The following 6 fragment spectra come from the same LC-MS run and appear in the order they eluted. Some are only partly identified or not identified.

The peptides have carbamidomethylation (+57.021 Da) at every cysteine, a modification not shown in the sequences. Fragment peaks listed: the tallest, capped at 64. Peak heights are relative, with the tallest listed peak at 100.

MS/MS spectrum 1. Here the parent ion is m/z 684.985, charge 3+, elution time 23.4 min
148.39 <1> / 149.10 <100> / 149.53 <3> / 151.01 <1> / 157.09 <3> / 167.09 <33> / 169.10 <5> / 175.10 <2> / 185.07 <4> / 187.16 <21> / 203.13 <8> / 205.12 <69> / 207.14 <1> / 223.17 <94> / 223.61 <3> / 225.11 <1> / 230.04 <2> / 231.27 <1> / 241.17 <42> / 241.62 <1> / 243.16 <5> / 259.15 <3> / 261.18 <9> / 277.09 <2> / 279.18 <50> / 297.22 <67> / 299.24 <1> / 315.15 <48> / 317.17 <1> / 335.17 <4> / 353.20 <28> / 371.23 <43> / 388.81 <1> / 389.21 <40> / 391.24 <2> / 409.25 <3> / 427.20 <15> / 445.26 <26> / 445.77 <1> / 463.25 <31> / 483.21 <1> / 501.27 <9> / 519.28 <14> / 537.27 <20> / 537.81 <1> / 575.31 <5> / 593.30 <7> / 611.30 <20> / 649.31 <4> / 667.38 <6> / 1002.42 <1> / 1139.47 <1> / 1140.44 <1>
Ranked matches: {"VGSGGSSVSSGDASSSRHHHR with an M+2 precursor": "55%"}
Observed mass: 2051.933 Da (M+2 peak)
Ion assignments:
b(6)++: 223.17
b(6): 445.26
b(6)-H2O: 427.20
y(14)-H2O+++: 501.27
y(12)++: 667.38
y(1): 175.10

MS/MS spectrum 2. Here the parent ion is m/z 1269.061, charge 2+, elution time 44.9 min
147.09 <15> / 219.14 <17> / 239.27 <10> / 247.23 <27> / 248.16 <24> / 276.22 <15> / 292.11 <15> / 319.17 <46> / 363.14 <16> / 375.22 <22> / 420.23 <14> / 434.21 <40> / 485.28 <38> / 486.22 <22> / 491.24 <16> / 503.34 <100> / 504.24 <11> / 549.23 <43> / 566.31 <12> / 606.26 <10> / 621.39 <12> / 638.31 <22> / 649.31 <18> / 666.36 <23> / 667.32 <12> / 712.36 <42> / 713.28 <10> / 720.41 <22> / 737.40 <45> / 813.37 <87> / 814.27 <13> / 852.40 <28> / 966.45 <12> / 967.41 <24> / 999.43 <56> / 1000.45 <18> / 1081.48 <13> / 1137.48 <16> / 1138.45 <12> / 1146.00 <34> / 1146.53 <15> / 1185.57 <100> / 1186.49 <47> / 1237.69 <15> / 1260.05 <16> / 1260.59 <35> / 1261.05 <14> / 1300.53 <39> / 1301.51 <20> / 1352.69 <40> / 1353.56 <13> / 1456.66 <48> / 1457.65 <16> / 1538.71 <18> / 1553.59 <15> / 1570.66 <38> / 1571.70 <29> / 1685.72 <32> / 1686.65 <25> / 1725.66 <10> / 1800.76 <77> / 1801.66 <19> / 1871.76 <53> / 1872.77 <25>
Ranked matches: {"VFKQYANDN[Deamidated]GVDGEWTYDDATK": "75%", "VFKQYAN[Deamidated]DNGVDGEWTYDDATK": "25%"}
These differ only in where the modification sits.
Protein: Immunoglobulin G-binding protein G (spg, P06654) | Protein's organism: Streptococcus sp. | Observed mass: 2536.107 Da
Ion assignments under the best match:
y(10): 1185.57
b(4): 503.34
y(7): 813.37
y(16): 1800.76
y(8): 999.43
y(17): 1871.76
y(13): 1456.66
y(10) M+1: 1186.49
y(3): 319.17
b(6): 737.40
y(5): 549.23
y(6): 712.36
y(4): 434.21
b(12): 1352.69
y(11): 1300.53
b(4)-H2O: 485.28
y(20)++: 1146.00
y(14): 1571.70
b(2): 247.23
y(15): 1686.65
y(17) M+1: 1872.77
y(2): 248.16
b(5): 666.36
b(6)-NH3: 720.41
a(5): 638.31
b(3): 375.22
y(11) M+1: 1301.51
y(16) M+1: 1801.66
b(14): 1538.71
b(5)-NH3: 649.31
y(8) M+1: 1000.45
a(2): 219.14
parent-H2O++: 1260.05
y(13) M+1: 1457.65
b(11): 1237.69
y(14)-H2O: 1553.59
y(1): 147.09
b(9): 1081.48
b(12) M+1: 1353.56
y(7) M+1: 814.27
b(8): 966.45
b(5) M+1: 667.32
b(4) M+1: 504.24
y(6) M+1: 713.28

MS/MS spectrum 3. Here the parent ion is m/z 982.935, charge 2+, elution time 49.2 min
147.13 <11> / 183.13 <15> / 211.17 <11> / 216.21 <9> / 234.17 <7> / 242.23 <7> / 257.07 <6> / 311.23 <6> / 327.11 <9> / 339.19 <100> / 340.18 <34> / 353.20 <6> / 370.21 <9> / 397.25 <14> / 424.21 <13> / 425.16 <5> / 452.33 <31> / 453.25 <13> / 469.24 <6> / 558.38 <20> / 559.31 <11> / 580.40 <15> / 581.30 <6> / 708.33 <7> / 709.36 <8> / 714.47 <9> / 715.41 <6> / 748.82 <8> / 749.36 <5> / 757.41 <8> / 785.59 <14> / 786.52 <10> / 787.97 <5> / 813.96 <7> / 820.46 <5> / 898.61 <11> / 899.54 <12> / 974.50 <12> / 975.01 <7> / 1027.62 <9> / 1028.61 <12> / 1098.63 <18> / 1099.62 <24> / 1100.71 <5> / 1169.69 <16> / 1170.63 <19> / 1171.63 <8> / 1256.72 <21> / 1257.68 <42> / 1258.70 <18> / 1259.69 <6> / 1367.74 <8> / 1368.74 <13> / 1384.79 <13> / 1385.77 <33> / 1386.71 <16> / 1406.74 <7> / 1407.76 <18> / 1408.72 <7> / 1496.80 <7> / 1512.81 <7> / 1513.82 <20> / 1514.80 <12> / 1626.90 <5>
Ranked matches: {"NTQ[Ammonia-loss]PIM[Oxidation]DTDGSYFVYSK": "25%", "N[Ammonia-loss]TQPIM[Oxidation]DTDGSYFVYSK": "10%"}
These differ only in where the modification sits.
Observed mass: 1963.855 Da
Ion assignments under the best match:
y(3): 397.25
b(4): 424.21
y(1): 147.13
b(3): 327.11
b(2): 216.21
y(2): 234.17

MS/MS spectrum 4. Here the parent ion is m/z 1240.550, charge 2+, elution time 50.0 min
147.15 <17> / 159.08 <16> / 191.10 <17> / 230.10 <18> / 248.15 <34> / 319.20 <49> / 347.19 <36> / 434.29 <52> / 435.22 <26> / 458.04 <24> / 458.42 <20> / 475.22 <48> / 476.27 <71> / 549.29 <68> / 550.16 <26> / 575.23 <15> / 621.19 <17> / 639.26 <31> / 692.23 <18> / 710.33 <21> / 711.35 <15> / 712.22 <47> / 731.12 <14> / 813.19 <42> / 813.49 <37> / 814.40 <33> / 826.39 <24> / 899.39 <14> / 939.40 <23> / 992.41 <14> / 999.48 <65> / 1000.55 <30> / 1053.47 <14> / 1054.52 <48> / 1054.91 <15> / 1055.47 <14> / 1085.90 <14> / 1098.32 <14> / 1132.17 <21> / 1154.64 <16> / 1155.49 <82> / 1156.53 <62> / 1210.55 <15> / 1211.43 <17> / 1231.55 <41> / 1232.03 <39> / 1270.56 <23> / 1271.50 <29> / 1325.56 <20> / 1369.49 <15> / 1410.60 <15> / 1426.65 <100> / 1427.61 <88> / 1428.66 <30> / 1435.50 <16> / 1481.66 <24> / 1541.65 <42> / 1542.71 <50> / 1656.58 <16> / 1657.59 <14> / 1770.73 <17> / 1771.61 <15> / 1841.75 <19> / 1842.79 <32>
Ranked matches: {"AFKQ[Deamidated]YANDN[Deamidated]GVDGVWTYDDATK": "98%"}
Monoisotopic mass: 2479.0816 Da | Protein: Immunoglobulin G-binding protein G (spg, P06654) | Protein's organism: Streptococcus sp. | Observed mass: 2479.085 Da
Ion assignments:
y(13): 1426.65
y(13) M+1: 1427.61
y(10): 1155.49
b(4): 476.27
y(5): 549.29
y(8): 999.48
y(10) M+1: 1156.53
y(4): 434.29
y(14) M+1: 1542.71
y(3) or a(3): 319.20
b(9): 1054.52
y(6): 712.22
y(7): 813.19
y(14): 1541.65
parent-H2O++: 1231.55
b(3): 347.19
y(2): 248.15
b(5): 639.26
y(8) M+1: 1000.55
y(5) M+1: 550.16
b(14): 1481.66
y(11): 1270.56
b(8): 939.40
b(6): 710.33
b(12): 1325.56
y(17): 1841.75
y(2)-H2O: 230.10
b(6)-H2O or b(13)++: 692.23
b(5)-H2O: 621.19
a(2): 191.10
y(16): 1770.73
y(1): 147.15
imm(W): 159.08
y(15): 1656.58
y(16) M+1: 1771.61
b(11): 1210.55
y(12): 1369.49
y(15) M+1: 1657.59

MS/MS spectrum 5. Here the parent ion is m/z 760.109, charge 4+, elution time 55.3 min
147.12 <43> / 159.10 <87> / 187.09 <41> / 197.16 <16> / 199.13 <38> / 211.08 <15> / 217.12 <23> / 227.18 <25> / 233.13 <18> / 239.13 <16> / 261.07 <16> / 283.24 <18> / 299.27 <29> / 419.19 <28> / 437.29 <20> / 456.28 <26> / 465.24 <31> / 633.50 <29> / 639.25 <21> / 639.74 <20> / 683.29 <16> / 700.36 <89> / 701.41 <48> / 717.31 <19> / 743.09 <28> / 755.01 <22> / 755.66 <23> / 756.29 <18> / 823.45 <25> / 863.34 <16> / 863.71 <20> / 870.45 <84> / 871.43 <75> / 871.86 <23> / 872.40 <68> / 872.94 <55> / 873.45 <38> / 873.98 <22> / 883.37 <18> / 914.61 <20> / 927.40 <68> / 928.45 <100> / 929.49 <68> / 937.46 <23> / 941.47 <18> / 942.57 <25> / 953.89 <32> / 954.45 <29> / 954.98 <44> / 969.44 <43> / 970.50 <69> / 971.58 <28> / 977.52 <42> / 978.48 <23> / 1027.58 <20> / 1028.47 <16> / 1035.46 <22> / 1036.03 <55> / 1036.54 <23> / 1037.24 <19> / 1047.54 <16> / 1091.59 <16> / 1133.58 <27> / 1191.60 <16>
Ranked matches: {"RVEAEDLGVYYCFQGSHVPYTFGGGTK": "90%"}
Monoisotopic mass: 3036.4076 Da | Observed mass: 3036.407 Da | Peptide ends: one end was not made by the enzyme
Ion assignments:
y(25)+++: 928.45
b(6): 700.36
b(8): 870.45
y(9): 927.40
b(6) M+1: 701.41
b(9): 969.44
y(1): 147.12
y(17)++: 953.89
y(5): 419.19
b(4): 456.28
y(16)++: 871.86
parent-H2O++++: 755.66
y(18)++: 1035.46
a(9): 941.47
b(6)-NH3: 683.29
b(2)-NH3: 239.13

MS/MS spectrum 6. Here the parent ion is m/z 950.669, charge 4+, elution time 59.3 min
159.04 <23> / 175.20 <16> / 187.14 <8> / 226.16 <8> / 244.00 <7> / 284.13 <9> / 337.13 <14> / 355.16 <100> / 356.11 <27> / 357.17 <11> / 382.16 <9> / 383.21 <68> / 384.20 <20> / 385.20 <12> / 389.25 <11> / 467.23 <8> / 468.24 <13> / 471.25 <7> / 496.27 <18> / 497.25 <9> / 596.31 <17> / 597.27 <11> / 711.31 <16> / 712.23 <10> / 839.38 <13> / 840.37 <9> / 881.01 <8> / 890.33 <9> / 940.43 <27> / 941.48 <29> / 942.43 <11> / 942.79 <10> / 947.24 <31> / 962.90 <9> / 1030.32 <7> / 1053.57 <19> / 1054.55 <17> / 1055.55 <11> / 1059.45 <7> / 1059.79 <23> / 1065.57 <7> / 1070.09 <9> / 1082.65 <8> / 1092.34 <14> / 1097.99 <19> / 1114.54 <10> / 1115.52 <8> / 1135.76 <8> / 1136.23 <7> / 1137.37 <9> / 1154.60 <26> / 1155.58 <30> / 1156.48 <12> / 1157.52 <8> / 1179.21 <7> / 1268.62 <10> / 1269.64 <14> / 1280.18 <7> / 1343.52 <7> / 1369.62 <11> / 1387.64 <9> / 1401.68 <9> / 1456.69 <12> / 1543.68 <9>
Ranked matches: no reliable match
Observed mass: 3798.647 Da

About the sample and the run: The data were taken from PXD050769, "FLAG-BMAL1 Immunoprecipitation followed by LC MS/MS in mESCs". Source organism: Mus musculus. Sample details: strain: JM8 embryonic stem cells; material: nuclear extract; treatment: anti-FLAG immunoprecipitation; extract: anti-FLAG pull-down, on-bead tryptic digest. enzyme=trypsin. Instrument: LTQ Orbitrap, HCD. The fragment scans are low resolution (about ±0.5 m/z).